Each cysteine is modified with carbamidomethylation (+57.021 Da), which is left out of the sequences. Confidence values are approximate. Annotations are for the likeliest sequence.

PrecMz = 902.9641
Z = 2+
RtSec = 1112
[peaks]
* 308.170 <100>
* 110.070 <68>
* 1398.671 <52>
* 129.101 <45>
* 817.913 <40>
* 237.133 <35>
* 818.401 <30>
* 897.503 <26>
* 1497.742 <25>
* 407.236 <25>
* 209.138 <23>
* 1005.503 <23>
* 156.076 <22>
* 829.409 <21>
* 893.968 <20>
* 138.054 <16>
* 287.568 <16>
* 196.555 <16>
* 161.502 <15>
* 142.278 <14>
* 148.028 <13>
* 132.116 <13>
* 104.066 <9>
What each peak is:
mz,ion
897.503,y(8)
1398.671,y(12)
1497.742,y(13) +V
817.913,y(14)^2+ +H
308.170,b(3) +GLH
407.236,b(4) +V
209.138,internal HV-28
237.133,internal HV
110.070,imm. H
Call: GLHVNEEEQERPVGVL (probable)
Modifications: none; Theoretical neutral mass: 1803.9115 Da; Intensity explained: 59%; Order not fixed by the main ion series: G1-L2, N5-E8, Q9-L16

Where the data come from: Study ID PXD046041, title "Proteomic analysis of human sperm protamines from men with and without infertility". The material is from Homo sapiens. Sample details: material: sperm; extract: acid-extracted protamines, gel bands of protamine 1 and 2. Enzymatic digestion was performed using chymotrypsin. These spectra were measured on Orbitrap Fusion Lumos.